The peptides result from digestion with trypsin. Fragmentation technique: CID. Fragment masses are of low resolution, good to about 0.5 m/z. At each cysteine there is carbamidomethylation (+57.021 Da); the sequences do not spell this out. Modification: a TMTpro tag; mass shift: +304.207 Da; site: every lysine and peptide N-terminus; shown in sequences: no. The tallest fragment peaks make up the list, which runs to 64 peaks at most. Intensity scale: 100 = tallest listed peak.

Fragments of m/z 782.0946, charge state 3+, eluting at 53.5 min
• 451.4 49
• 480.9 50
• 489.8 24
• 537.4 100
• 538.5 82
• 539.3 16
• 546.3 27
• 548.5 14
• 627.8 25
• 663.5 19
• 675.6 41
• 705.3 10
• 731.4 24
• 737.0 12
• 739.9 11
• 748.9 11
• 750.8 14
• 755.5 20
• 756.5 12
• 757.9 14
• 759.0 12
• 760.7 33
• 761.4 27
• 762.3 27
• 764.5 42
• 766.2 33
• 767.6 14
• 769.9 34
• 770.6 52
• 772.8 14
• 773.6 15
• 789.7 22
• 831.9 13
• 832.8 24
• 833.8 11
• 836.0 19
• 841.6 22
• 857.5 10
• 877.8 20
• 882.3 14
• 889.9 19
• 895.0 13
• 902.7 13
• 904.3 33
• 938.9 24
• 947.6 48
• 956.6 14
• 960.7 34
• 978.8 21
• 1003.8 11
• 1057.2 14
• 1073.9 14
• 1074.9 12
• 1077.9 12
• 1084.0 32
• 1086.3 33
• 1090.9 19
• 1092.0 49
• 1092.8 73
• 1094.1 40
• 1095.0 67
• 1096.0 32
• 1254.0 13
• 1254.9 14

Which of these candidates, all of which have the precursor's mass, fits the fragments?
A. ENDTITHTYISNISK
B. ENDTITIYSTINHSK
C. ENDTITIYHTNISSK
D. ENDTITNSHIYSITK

Best fit: B

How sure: 0.99
Peak assignments:
451.4,y1
538.5,y2
539.3,y2 iso1
546.3,b7++ or y7++
548.5,b2
663.5,b3
675.6,y3
764.5,b4
789.7,y4
841.6,y12++
902.7,y5
904.3,b13++
947.6,b14++
1003.8,y6
1090.9,y7
1254.9,b8